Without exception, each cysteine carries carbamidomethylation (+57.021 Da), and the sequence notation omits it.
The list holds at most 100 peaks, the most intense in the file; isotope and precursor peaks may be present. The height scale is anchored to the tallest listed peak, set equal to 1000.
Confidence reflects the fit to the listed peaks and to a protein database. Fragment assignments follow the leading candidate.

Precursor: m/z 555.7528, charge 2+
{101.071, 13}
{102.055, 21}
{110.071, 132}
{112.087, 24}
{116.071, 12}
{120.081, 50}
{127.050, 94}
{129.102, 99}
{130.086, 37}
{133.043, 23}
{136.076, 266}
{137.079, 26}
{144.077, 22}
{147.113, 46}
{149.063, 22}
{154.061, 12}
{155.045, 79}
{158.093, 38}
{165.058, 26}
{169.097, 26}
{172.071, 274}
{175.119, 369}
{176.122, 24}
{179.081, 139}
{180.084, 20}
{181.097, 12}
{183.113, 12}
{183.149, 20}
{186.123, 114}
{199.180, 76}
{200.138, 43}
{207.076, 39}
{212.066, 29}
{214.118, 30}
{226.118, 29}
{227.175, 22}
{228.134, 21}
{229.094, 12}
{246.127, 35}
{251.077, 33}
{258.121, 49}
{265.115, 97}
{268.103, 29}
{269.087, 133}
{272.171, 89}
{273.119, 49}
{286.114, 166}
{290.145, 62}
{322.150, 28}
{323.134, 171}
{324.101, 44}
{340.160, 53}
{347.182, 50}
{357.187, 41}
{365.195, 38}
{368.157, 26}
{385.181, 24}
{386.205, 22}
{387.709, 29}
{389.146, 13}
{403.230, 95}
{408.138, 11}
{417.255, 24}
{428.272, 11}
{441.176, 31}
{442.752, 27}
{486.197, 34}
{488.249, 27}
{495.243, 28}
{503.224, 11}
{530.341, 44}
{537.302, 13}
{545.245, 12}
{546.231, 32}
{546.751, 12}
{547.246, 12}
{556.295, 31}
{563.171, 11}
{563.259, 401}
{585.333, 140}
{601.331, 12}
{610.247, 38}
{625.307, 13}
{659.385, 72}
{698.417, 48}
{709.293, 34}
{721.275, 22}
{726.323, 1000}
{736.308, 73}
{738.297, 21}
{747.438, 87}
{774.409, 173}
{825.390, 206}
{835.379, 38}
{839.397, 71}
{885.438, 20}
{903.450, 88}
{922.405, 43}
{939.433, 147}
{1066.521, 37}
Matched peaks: 175.119 = y1, 290.145 = y2, 403.230 = y3, 563.259 = y4, 726.323 = y5, 825.390 = y6, 939.433 = y7, 172.071 = b2, 286.114 = b3, 385.181 = b4, 158.093 = y1-NH3, 273.119 = y2-NH3, 386.205 = y3-NH3, 545.245 = y4-H2O, 546.231 = y4-NH3, 709.293 = y5-NH3, 922.405 = y7-NH3, 154.061 = b2-H2O, 155.045 = b2-NH3, 268.103 = b3-H2O, 269.087 = b3-NH3, 368.157 = b4-NH3, 144.077 = a2, 258.121 = a3, 357.187 = a4, 546.751 = p-H2O^2, 186.123 = internal-NV-CO, 214.118 = internal-NV, 229.094 = internal-NN, 324.101 = internal-YC, 389.146 = internal-CLD, 112.087 = imm. R-NH3, 133.043 = imm. C(cam), 136.076 = imm. Y, 137.079 = imm. Y 13C, 176.122 = y1 13C
Proposed peptides:
#1 GNNVYCLDR: very high, 99%
Modifications: only the fixed ones
Monoisotopic mass: 1109.4924 Da
Intensity explained: 57%
Bonds covered: 7 of 8
Source protein: Coatomer subunit alpha (COPA, P53621)
Protein positions: 575-583
Protein's organism: Homo sapiens
Residues whose order the peaks leave open: G1-N2

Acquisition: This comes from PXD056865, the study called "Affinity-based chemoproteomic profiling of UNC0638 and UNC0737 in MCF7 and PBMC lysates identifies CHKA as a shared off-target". Organism(s): Homo sapiens. Recorded for this sample: strain: peripheral blood mononuclear cells; material: whole cell lysate; extract: affinity pull-down on immobilised UNC0965 (biotinylated UNC0638). Protease used: trypsin. For these measurements the instrument was Q Exactive. Peaks come from MaxQuant's processed lists, in which most multiply charged fragments are given as 1+.